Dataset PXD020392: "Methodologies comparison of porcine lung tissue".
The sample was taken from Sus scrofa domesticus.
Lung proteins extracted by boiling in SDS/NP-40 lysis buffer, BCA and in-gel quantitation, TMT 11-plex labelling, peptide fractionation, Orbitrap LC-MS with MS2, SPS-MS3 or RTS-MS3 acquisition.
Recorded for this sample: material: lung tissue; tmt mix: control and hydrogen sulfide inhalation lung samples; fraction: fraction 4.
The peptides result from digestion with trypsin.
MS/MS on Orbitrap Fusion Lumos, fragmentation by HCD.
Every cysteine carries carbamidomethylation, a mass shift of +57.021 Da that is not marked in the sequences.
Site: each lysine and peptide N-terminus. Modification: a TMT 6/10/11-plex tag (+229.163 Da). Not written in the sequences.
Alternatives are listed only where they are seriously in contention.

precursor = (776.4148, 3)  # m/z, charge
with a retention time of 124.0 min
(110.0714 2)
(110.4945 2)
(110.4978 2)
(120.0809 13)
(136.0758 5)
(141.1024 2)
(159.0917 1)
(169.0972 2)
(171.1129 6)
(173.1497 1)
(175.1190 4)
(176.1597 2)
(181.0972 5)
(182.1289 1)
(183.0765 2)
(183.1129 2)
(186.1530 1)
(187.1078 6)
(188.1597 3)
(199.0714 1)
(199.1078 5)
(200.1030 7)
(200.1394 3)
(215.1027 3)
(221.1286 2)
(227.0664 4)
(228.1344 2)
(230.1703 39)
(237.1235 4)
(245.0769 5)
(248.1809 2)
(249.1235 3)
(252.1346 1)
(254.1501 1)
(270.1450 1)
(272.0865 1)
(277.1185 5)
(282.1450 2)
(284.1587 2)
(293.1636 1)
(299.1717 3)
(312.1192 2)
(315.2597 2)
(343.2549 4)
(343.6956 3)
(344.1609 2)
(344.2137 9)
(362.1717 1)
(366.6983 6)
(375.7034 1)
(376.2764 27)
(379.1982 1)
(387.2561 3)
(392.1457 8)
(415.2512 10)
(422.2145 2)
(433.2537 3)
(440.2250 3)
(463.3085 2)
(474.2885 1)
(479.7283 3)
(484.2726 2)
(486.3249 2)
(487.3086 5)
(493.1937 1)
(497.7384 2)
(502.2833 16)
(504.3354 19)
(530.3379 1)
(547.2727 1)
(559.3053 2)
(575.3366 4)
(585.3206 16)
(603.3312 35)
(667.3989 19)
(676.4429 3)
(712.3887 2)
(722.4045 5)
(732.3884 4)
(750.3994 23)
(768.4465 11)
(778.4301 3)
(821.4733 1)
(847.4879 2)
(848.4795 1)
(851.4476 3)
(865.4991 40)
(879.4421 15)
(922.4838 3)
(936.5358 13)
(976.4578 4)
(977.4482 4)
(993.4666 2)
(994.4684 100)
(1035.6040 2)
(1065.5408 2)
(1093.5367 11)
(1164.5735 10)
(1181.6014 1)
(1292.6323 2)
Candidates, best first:
- NASTFEDVAQVAPTYQK	firm
PTMs: only the fixed ones; Molecular formula: C98[13C]8H165N23[15N]2O33; Calculated monoisotopic mass: 2326.2211 Da; Precursor mass error: +0.6 ppm; Intensity explained: 86%; Cleavages seen: 16 of 16
Assignments: b7 at 994.4684, y5 at 865.4991, intact tag at 230.1703, b4 at 603.3312, y1 at 376.2764, b5 at 750.3994, y2 at 504.3354, y3 at 667.3989, b3 at 502.2833, b4-H2O at 585.3206, b6 at 879.4421, y6 at 936.5358, immonium F at 120.0809, y4 at 768.4465, b8 at 1093.5367, b2 at 415.2512, b9 at 1164.5735, b1 at 344.2137, internal-FED at 392.1457, internal-AQ at 200.1030, internal-DV-CO at 187.1078, internal-VA at 171.1129, y2-NH3 at 487.3086, internal-ED at 245.0769, internal-FE at 277.1185, internal-PT-H2O at 181.0972, a5 at 722.4045, internal-PT at 199.1078, immonium Y at 136.0758, internal-ED-H2O at 227.0664, a4 at 575.3366, b5-H2O at 732.3884, b7-H2O at 976.4578, b7-NH3 at 977.4482, internal-VAQ at 299.1717, a2 at 387.2561, internal-QV-CO at 200.1394, internal-TF at 249.1235, a6 at 851.4476, y5++ at 433.2537, internal-DV at 215.1027, y7 at 1035.6040, b3-H2O at 484.2726, b10 at 1292.6323, internal-PTY-H2O at 344.1609, a8 at 1065.5408, internal-QV at 228.1344, y2-H2O at 486.3249, y5-H2O at 847.4879, internal-AP at 169.0972, internal-AP-CO at 141.1024, internal-TF-CO at 221.1286, internal-TFED at 493.1937, internal-APT-H2O at 252.1346, a3 at 474.2885, internal-APT at 270.1450, y5-NH3 at 848.4795, internal-PTY at 362.1717